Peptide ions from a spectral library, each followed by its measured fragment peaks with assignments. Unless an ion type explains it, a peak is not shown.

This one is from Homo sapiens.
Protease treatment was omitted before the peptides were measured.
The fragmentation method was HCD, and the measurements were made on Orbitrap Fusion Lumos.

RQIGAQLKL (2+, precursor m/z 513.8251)
MZ=129.066|INT=23 internal-GA / MZ=132.102|INT=19 y1
MZ=200.103|INT=10 internal-AQ / MZ=242.186|INT=123 y2-H2O
MZ=243.170|INT=36 y2-NH3 / MZ=257.124|INT=14 internal-GAQ
MZ=260.197|INT=241 y2 / MZ=263.659|INT=34 b5^2
MZ=285.167|INT=18 b2 / MZ=327.687|INT=47 b6^2
MZ=370.257|INT=10 a3 / MZ=373.281|INT=36 y3
MZ=384.229|INT=27 b7^2 / MZ=398.251|INT=45 b3
MZ=448.276|INT=13 b8^2 / MZ=455.273|INT=38 b4
MZ=498.313|INT=20 a5 / MZ=504.820|INT=86 parent-H2O^2
MZ=505.315|INT=105 parent-NH3^2 / MZ=526.310|INT=171 b5
MZ=626.374|INT=64 a6 / MZ=637.340|INT=25 b6-NH3
MZ=654.369|INT=670 b6 / MZ=739.458|INT=511 a7
MZ=750.426|INT=89 b7-NH3 / MZ=767.452|INT=999 b7
MZ=895.549|INT=47 b8
Confidence: 0.99

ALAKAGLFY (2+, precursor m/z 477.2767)
MZ=120.081|INT=999 imm F / MZ=136.076|INT=529 imm Y
MZ=157.134|INT=954 a2 / MZ=182.081|INT=973 y1
MZ=185.128|INT=314 b2 / MZ=200.139|INT=112 internal-AK
MZ=242.150|INT=121 internal-AGL / MZ=329.149|INT=299 y2
MZ=370.245|INT=223 internal-KAGL / MZ=389.218|INT=157 internal-AGLF
MZ=468.269|INT=100 parent-H2O^2 / MZ=512.319|INT=112 b6
MZ=597.408|INT=125 a7 / MZ=625.403|INT=517 b7
MZ=698.387|INT=150 y6 / MZ=744.478|INT=82 a8
MZ=769.425|INT=866 y7 / MZ=772.473|INT=222 b8
MZ=882.516|INT=72 y8
Confidence: 0.99

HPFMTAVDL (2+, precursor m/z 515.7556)
MZ=120.081|INT=999 imm F / MZ=132.102|INT=712 y1
MZ=229.118|INT=126 y2-H2O / MZ=235.119|INT=465 b2
MZ=247.129|INT=587 y2 / MZ=364.178|INT=153 b3-H2O
MZ=596.266|INT=121 b5-H2O / MZ=667.302|INT=282 b6-H2O
MZ=685.314|INT=436 b6 / MZ=766.373|INT=195 b7-H2O
MZ=784.381|INT=278 b7 / MZ=881.396|INT=345 b8-H2O
MZ=899.407|INT=247 b8
Confidence: 0.99

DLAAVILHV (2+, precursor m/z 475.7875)
MZ=110.071|INT=46 imm H / MZ=118.086|INT=28 y1
MZ=201.123|INT=999 a2 / MZ=229.118|INT=381 b2
MZ=237.135|INT=28 y2-H2O / MZ=242.149|INT=74 internal-AAV
MZ=251.150|INT=66 internal-LH / MZ=255.145|INT=402 y2
MZ=282.146|INT=16 b3-H2O / MZ=284.197|INT=32 internal-AVI
MZ=300.155|INT=149 b3 / MZ=353.182|INT=18 b4-H2O
MZ=355.233|INT=66 internal-LAAV / MZ=364.234|INT=49 internal-ILH
MZ=368.229|INT=167 y3 / MZ=371.193|INT=59 b4
MZ=397.281|INT=26 internal-AVIL / MZ=481.312|INT=134 y4
MZ=580.381|INT=127 y5 / MZ=651.419|INT=151 y6
MZ=722.456|INT=228 y7
Confidence: 0.99

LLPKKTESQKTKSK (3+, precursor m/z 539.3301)
MZ=129.102|INT=196 y1-H2O / MZ=199.180|INT=441 a2
MZ=216.134|INT=28 y2-H2O / MZ=227.175|INT=146 b2
MZ=234.145|INT=39 y2 / MZ=403.738|INT=37 y7^2
MZ=463.940|INT=741 y12^3 / MZ=501.635|INT=56 y13^3
MZ=501.969|INT=72 y13^3+i / MZ=533.326|INT=64 parent-H2O^3
MZ=573.828|INT=28 y10-H2O^2 / MZ=582.833|INT=100 y10^2
MZ=591.381|INT=34 y5 / MZ=646.880|INT=85 y11^2
MZ=686.399|INT=117 y12-H2O^2 / MZ=695.406|INT=922 y12^2
MZ=695.908|INT=999 y12^2+i / MZ=751.951|INT=35 y13^2
MZ=806.474|INT=30 y7 / MZ=1036.557|INT=45 y9
MZ=1164.650|INT=43 y10
Confidence: 0.99

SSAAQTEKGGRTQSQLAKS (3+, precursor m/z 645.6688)
MZ=147.077|INT=201 a2 / MZ=157.061|INT=129 b2-H2O
MZ=175.071|INT=203 b2 / MZ=200.139|INT=304 internal-AK
MZ=217.118|INT=82 y2-NH3 / MZ=228.098|INT=512 b3-H2O
MZ=234.145|INT=426 y2 / MZ=246.108|INT=328 b3
MZ=305.182|INT=132 y3 / MZ=317.146|INT=301 b4
MZ=445.204|INT=110 b5 / MZ=563.968|INT=173 y16^3
MZ=564.303|INT=229 y16^3+i / MZ=566.809|INT=95 y11^2
MZ=587.647|INT=419 y17^3 / MZ=616.658|INT=334 y18^3
MZ=630.856|INT=220 y12^2 / MZ=639.665|INT=398 parent-H2O^3
MZ=695.375|INT=161 y13^2 / MZ=737.391|INT=83 y14-NH3^2
MZ=745.901|INT=532 y14^2 / MZ=750.363|INT=193 b15-H2O^2
MZ=759.370|INT=528 b15^2 / MZ=800.925|INT=131 y15-H2O^2
MZ=801.419|INT=269 y15-NH3^2 / MZ=801.919|INT=433 y15-NH3^2+i
MZ=807.402|INT=140 b16-NH3^2 / MZ=809.928|INT=398 y15^2
MZ=815.911|INT=522 b16^2 / MZ=845.448|INT=437 y16^2
MZ=851.430|INT=999 b17^2 / MZ=872.459|INT=112 y17-NH3^2
MZ=880.966|INT=393 y17^2 / MZ=1073.533|INT=83 b11
Confidence: 0.99